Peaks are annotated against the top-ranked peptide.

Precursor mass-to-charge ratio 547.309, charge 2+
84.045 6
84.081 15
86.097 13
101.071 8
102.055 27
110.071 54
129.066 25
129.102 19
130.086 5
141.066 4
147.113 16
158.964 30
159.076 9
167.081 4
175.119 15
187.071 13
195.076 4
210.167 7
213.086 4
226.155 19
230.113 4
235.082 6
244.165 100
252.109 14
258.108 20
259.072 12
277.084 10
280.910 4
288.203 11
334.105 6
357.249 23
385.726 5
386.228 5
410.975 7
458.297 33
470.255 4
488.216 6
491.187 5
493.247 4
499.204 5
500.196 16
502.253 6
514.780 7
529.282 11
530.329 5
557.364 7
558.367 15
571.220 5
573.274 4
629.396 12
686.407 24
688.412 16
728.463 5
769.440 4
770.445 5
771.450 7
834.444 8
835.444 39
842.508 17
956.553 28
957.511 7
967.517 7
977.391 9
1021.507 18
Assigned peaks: 84.045 (imm E-H2O), 86.097 (imm L/I), 102.055 (imm E), 110.071 (imm H), 175.119 (y1), 235.082 (b2-NH3), 252.109 (b2), 288.203 (y2), 530.329 (y4), 629.396 (y5), 728.463 (y6), 842.508 (y7), 956.553 (y8)
Rank 1: HNNVVLELR
ID confidence: 99%
Mods: none
Share of listed intensity explained: 25%
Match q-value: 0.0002
Taxon: Nitrososphaera viennensis

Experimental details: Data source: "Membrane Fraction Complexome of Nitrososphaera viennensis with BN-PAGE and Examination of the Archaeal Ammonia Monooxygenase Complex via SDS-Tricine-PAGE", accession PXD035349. Species of origin: Nitrososphaera viennensis EN76. Membrane fractions were isolated by ultracentrifugation, solubilised with DDM and separated by 3-12% BN-PAGE or 15% SDS-Tricine-PAGE. Gel bands were reduced, alkylated and digested with trypsin, chymotrypsin or GluC, then desalted on C18 StageTips. Analysis by nanoLC-MS/MS on a Q Exactive HF-X with HCD. Conditions of this sample: strain: EN76; material: membrane fraction; medium: freshwater medium with ammonium chloride and pyruvate; setting: continuous bioreactor culture; extract: n-dodecyl-beta-D-maltoside solubilised membrane proteins, gel bands. Peptides were produced with trypsin as the protease. Fragments with a clear isotope pattern were recalculated as singly charged ions.